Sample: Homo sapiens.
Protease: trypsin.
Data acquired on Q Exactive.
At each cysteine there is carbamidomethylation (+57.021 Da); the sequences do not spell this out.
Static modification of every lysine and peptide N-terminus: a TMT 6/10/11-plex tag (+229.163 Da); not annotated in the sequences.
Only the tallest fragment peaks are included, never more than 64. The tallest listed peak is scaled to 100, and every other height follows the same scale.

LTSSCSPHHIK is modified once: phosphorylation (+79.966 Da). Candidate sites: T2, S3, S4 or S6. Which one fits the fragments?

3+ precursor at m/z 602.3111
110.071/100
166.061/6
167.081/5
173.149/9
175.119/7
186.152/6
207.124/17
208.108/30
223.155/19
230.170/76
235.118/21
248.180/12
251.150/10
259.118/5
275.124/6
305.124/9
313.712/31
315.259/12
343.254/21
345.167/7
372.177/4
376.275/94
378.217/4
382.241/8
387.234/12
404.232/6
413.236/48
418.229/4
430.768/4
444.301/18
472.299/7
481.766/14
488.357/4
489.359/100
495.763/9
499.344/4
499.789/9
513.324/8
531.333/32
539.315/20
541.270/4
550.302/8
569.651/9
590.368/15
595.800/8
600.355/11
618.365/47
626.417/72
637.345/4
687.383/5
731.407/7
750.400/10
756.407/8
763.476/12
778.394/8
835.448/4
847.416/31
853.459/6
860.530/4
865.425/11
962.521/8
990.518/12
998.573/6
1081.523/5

The modified site is S6, giving LTSSCS[+79.9663]PHHIK. Take b4 at 618.365 and b5 at 778.394: this evidence fits S6 and not S4. ion(s): b3 at 531.333, b4 at 618.365 and b5 at 778.394 | fits: S6 | does not fit: S3. Localization to S6 is in line with b2 at 444.301, b3 at 531.333 and b4 at 618.365; localization to T2 is not.

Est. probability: 0.99
Identified fragments: 376.28 = y1; 489.36 = y2; 626.42 = y3; 313.71 = y3^2; 763.48 = y4; 382.24 = y4^2; 860.53 = y5; 430.77 = y5^2; 343.25 = b1; 444.30 = b2; 531.33 = b3; 618.37 = b4; 778.39 = b5; 513.32 = b3-18; 600.36 = b4-18; 847.42 = b6-98; 1081.52 = b8-98; 541.27 = b8-98^2; 315.26 = a1; 590.37 = a4; 750.40 = a5; 569.65 = parent-98^3; 207.12 = PH-28 internal; 223.16 = HI-28 internal; 235.12 = PH internal; 251.15 = HI internal; 275.12 = HH internal; 372.18 = PHH internal; 110.07 = imm H; 230.17 = whole tag